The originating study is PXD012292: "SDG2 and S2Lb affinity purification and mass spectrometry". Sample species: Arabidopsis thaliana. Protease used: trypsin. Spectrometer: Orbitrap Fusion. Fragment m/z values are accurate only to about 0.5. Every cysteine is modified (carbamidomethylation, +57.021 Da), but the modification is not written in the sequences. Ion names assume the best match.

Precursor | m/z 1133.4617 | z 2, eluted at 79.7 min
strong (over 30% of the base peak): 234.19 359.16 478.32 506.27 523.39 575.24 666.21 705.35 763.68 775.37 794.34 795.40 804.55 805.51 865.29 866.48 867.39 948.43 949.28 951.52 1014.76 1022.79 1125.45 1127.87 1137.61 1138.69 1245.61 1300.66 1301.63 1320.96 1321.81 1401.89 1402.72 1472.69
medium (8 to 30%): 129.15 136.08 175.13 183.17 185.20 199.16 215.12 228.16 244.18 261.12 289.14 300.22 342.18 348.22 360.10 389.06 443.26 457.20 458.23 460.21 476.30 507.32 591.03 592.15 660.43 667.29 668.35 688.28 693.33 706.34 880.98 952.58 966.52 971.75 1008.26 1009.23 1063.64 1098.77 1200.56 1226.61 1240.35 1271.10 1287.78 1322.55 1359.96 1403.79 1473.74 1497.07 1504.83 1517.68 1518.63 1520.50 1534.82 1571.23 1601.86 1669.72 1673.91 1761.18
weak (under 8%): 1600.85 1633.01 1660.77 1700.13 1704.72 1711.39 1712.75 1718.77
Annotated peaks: y(2) (234.19); y(3) (348.22); y(4) (476.30); y(6) (705.35); y(7) (804.55); y(8) (951.52); y(10) (1137.61); y(11) (1300.66); y(12) (1401.89); y(13) (1472.69); y(14) (1600.85); y(15)(2+) (880.98); b(2) (244.18); b(3) (359.16); b(4) (506.27); b(5) (666.21); b(6) (794.34); b(7) (865.29); b(8) (966.52); y(1)-H2O (129.15); y(6)-NH3 (688.28); b(3)-NH3 (342.18); b(8)-H2O (948.43); imm. Y (136.08); b(3) iso1 (360.10); b(4) iso1 (507.32); b(5) iso1 (667.29); y(6) iso1 (706.34); b(7) iso1 (866.48); b(8)-H2O iso1 (949.28); y(8) iso1 (952.58); y(10) iso1 (1138.69); y(11) iso1 (1301.63); y(12) iso1 (1402.72); y(13) iso1 (1473.74); y(14) iso1 (1601.86)
Candidate sequences: {"(+26.02)-CGDFCQATYDAFVNDQNSK": "85%"}
Monoisotopic mass: 2264.9103 Da
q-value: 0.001
Residues the ladder does not order: C1-G2, D10-A11, N14-D15, S18-K19